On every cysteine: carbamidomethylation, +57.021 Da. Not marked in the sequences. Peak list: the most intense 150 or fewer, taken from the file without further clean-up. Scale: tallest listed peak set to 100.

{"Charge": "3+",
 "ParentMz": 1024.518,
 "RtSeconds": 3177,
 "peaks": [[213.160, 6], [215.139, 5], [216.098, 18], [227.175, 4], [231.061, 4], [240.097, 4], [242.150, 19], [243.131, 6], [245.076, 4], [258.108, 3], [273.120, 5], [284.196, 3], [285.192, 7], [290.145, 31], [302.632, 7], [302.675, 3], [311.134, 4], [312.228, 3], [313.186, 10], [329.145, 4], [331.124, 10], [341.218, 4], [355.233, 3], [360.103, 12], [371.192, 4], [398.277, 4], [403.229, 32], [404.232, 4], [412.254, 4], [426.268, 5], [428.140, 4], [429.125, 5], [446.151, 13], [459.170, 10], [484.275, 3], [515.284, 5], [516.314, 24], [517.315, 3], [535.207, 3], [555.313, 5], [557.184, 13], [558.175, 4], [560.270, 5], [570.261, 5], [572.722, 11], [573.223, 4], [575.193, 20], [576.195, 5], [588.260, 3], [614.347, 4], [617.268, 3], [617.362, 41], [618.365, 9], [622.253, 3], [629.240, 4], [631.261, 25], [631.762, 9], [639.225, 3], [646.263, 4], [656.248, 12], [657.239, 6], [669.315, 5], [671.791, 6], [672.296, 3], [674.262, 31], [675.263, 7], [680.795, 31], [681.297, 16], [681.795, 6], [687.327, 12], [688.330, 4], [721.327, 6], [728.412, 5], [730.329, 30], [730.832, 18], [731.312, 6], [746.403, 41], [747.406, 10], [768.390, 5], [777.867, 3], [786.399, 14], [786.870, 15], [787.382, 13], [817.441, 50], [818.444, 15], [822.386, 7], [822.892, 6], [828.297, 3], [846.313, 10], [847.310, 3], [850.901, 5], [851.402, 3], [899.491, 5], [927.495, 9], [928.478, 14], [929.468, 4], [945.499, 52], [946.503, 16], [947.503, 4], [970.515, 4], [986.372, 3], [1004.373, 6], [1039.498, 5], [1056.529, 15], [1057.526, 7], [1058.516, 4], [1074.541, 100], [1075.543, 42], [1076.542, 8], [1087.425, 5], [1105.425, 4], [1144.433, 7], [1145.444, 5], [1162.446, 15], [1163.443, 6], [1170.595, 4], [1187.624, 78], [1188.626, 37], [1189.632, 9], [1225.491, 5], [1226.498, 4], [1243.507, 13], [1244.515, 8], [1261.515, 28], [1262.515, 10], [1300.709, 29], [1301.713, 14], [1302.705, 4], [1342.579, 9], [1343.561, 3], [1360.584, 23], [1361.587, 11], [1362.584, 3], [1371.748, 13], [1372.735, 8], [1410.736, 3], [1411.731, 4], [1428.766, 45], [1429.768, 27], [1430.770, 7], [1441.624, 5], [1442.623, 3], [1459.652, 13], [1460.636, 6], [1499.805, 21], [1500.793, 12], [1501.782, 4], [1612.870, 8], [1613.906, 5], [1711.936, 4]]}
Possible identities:
1. SQDDEVGDGTTGVVVLAGALLEQAETLLDR (99%)
Chemical formula: C129H215N35O51
Calculated mass: 3070.5306 Da
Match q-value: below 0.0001
Observed mass: 3070.532 Da
Annotated peaks:
213.160: int. VL
215.139: int. TL
216.098: b2
227.175: int. LL
231.061: int. DD
240.097: int. EQ-H2O
242.150: int. LAG
245.076: int. DE
258.108: int. EQ
273.120: y2-NH3
284.196: int. VLA
290.145: y2
311.134: int. EQA-H2O
312.228: int. VVL
313.186: int. LAGA
329.145: int. EQA
331.124: b3
341.218: int. VLAG
355.233: int. GVVV
360.103: int. DDE
371.192: int. LEQ
403.229: y3
404.232: y3 iso1
428.140: b4-H2O
429.125: b4-NH3
446.151: b4
459.170: int. DDEV
484.275: int. LLEQ
516.314: y4
517.315: y4 iso1
557.184: b5-H2O
575.193: b5
576.195: b5 iso1
617.362: y5
618.365: y5 iso1
646.263: a6
656.248: b6-H2O
657.239: b6-NH3
674.262: b6
675.263: b6 iso1
746.403: y6
747.406: y6 iso1
817.441: y7
818.444: y7 iso1
828.297: b8-H2O
846.313: b8
847.310: b8 iso1
927.495: y8-H2O
928.478: y8-NH3
945.499: y8
946.503: y8 iso1
947.503: y8 iso2
986.372: b10-H2O
1004.373: b10
1056.529: y9-H2O
1057.526: y9-H2O iso1
1074.541: y9
1075.543: y9 iso1
1076.542: y9 iso2
1087.425: b11-H2O
1105.425: b11
1144.433: b12-H2O
1145.444: b12-H2O iso1
1162.446: b12
1163.443: b12 iso1
1170.595: y10-NH3
1187.624: y10
1188.626: y10 iso1
1189.632: y10 iso2
1243.507: b13-H2O
1244.515: b13-H2O iso1
1261.515: b13
1262.515: b13 iso1
1300.709: y11
1301.713: y11 iso1
1342.579: b14-H2O
1343.561: b14-NH3
1360.584: b14
1361.587: b14 iso1
1362.584: b14 iso2
1371.748: y12
1411.731: y13-NH3
1428.766: y13
1429.768: y13 iso1
1430.770: y13 iso2
1459.652: b15
1499.805: y14

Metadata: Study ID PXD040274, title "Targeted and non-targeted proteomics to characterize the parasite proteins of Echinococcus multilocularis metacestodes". The sample comes from Echinococcus multilocularis. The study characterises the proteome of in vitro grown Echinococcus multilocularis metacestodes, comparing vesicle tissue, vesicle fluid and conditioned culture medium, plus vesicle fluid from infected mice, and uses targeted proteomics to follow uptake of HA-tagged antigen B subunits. The sample: material: metacestode vesicle tissue; method: nanoLC C18, Q Exactive, data-dependent label-free. The enzyme used for digestion was trypsin. Ion dissociation was performed by HCD.